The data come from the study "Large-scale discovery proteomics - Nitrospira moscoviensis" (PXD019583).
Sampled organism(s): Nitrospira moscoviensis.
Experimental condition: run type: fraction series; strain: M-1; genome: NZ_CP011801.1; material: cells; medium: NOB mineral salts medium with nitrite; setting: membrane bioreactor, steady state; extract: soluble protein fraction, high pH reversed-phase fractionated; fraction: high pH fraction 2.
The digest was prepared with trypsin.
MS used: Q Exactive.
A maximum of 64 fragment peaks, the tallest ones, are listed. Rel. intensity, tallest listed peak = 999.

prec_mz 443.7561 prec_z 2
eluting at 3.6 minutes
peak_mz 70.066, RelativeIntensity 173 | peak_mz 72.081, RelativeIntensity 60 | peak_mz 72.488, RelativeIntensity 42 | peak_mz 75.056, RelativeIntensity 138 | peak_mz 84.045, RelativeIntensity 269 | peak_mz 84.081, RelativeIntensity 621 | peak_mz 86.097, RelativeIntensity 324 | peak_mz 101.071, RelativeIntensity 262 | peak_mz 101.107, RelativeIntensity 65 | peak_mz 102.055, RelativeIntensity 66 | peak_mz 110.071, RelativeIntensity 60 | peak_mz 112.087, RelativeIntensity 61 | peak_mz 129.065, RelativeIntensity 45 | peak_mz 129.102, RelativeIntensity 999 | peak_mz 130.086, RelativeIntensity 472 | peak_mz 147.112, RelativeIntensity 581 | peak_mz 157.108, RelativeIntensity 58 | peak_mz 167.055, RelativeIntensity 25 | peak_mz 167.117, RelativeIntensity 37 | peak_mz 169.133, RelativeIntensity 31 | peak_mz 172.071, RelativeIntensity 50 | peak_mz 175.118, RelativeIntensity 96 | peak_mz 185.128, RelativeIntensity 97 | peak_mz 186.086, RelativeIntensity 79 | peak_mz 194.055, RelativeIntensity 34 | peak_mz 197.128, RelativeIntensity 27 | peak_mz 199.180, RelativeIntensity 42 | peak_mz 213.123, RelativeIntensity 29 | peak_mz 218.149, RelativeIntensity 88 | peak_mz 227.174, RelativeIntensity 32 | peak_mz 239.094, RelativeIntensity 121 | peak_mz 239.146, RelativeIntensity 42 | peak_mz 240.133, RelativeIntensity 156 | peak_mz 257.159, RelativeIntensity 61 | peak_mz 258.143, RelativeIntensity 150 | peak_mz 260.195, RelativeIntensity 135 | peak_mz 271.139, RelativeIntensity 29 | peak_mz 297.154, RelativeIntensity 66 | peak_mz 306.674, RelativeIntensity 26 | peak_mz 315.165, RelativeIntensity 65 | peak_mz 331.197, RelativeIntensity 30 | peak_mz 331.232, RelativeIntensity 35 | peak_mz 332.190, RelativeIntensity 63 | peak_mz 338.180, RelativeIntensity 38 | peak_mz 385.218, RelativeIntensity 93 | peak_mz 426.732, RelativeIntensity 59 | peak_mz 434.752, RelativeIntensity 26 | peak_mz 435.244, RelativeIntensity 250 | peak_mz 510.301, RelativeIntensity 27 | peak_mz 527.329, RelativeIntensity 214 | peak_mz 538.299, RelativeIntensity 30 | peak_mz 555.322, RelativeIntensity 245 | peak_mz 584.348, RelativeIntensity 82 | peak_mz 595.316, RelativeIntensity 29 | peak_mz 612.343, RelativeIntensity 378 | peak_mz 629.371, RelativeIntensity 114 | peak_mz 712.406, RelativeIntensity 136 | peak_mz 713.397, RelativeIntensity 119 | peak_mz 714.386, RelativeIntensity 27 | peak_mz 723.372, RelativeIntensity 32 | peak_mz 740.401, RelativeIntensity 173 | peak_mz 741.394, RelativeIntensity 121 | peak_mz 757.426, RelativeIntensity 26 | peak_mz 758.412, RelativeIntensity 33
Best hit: RVEGLGQK
Assignment confidence: 99%
Close rivals: none close
Modified residues: none; Calculated monoisotopic mass: 885.5032 Da; Explained intensity: 72%; Protein: Putative Tol-Pal system protein YbgF (Modular protein) (NITMOv2_3694, A0A0K2GGL8); Residues: 303-310; Protein's organism: Nitrospira moscoviensis; Neutral mass: 885.498 Da; Order not shown by the fragments: R1-E3, G4-L5
Fragment annotation:
72.081: immonium V
84.045: immonium E-H2O
84.081: immonium K-NH3
86.097: immonium L/I
101.071: immonium Q
101.107: immonium K
102.055: immonium E
112.087: immonium R-NH3
129.102: y1-H2O
130.086: y1-NH3
147.112: y1
239.146: b2-NH3
257.159: y2-H2O
258.143: y2-NH3
306.674: b6²⁺
315.165: y3-NH3
332.190: y3
385.218: b3
434.752: precursor-H2O²⁺
435.244: precursor-NH3²⁺
527.329: a5
538.299: b5-NH3
555.322: b5
584.348: a6
595.316: b6-NH3
612.343: b6
712.406: a7
723.372: b7-NH3
740.401: b7